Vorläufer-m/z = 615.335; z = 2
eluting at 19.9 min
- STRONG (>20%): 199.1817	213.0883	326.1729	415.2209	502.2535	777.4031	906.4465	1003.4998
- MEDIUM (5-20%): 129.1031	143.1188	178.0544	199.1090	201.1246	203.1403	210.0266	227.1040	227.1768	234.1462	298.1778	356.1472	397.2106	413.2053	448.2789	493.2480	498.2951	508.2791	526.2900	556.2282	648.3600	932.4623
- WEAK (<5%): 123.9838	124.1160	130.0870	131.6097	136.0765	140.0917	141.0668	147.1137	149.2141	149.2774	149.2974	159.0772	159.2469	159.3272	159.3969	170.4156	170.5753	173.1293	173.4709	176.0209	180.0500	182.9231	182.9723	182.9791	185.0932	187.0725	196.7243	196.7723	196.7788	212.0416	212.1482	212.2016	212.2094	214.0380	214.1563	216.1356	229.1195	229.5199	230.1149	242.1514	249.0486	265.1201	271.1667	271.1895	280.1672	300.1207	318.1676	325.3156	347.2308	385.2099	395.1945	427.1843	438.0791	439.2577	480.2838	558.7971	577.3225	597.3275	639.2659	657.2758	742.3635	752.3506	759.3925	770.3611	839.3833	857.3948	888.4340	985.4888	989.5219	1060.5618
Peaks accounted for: 147.1137 y1 +K | 234.1462 y2 +S | 347.2308 y3 +L | 448.2789 y4 +T | 577.3225 y5 +E | 648.3600 y6 +A | 777.4031 y7 +E | 906.4465 y8 +E | 1003.4998 y9 +P | 502.2535 y9++ | 558.7971 y10++ +I | 227.1768 b2 +II | 129.1031 y1-H2O | 130.0870 y1-NH3 | 216.1356 y2-H2O | 759.3925 y7-H2O | 888.4340 y8-H2O | 985.4888 y9-H2O | 493.2480 y9-H2O++ | 199.1817 a2 | 173.1293 internal-LS-CO | 199.1090 internal-PE-CO | 201.1246 internal-LS | 227.1040 internal-PE | 356.1472 internal-PEE | 415.2209 internal-AETL | 427.1843 internal-PEEA | 556.2282 internal-PEEAE | 657.2758 internal-PEEAET
Top candidate: IIPEEAETLSK, very high
PTMs: none; Chemical formula: C54H92N12O20; Calculated monoisotopic mass: 1228.6551 Da; Share of listed intensity explained: 62%; Backbone bonds with an ion: 10 of 10; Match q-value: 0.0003; Protein match: Molybdopterin molybdenumtransferase (moeA, Q1PZY9); Protein's organism: Kuenenia stuttgartiensis; Specificity: one end was not made by the enzyme

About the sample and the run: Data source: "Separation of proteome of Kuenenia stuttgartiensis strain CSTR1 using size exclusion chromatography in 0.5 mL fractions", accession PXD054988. Sample organism: Candidatus Kuenenia stuttgartensis. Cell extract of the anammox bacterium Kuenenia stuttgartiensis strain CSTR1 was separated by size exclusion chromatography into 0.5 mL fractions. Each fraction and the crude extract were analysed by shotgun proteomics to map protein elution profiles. Sample conditions: run type: fraction series; strain: CSTR1; material: cell extract; extract: size exclusion fraction F17 (0.5 mL); fraction: F17. The enzyme used for digestion was trypsin. Which instrument and fragmentation? Orbitrap Fusion and HCD.